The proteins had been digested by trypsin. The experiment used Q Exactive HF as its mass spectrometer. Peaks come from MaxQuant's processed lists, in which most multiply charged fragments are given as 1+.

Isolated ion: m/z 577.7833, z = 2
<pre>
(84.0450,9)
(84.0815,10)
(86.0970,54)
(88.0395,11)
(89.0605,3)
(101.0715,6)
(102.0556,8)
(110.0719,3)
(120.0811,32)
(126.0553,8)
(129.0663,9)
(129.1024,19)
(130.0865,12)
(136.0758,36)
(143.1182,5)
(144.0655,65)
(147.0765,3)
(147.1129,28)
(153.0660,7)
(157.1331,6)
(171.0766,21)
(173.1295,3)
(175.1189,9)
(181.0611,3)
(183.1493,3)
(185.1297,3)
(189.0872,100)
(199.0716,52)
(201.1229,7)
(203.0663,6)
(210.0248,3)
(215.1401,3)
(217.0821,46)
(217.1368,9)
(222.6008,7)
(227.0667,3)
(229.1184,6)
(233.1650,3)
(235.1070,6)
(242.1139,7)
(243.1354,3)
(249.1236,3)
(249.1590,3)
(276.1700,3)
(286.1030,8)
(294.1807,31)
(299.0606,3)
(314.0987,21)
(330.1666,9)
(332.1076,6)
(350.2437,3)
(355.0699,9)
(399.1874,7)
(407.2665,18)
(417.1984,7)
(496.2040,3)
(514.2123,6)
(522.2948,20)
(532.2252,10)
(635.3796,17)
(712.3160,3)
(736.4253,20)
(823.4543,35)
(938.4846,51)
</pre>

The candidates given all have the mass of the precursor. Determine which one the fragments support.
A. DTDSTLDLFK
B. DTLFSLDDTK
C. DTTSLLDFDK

(A)
Tally of matched b and y ions: 10 for A, 4 for B and 3 for C.

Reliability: near certain, 99%
Matched peaks: 84.0815 -> imm. K-NH3; 86.0970 -> imm. L/I; 88.0395 -> a(1); 120.0811 -> imm. F; 129.1024 -> y(1)-H2O; 130.0865 -> y(1)-NH3; 147.1129 -> y(1); 189.0872 -> a(2); 199.0716 -> b(2)-H2O; 201.1229 -> internal-LD-CO; 203.0663 -> internal-DS; 215.1401 -> internal-TL; 217.0821 -> b(2); 229.1184 -> internal-LD; 276.1700 -> y(2)-H2O; 294.1807 -> y(2); 314.0987 -> b(3)-H2O; 330.1666 -> internal-TLD; 332.1076 -> b(3); 407.2665 -> y(3); 417.1984 -> internal-DSTL; 522.2948 -> y(4); 635.3796 -> y(5); 736.4253 -> y(6); 823.4543 -> y(7); 938.4846 -> y(8)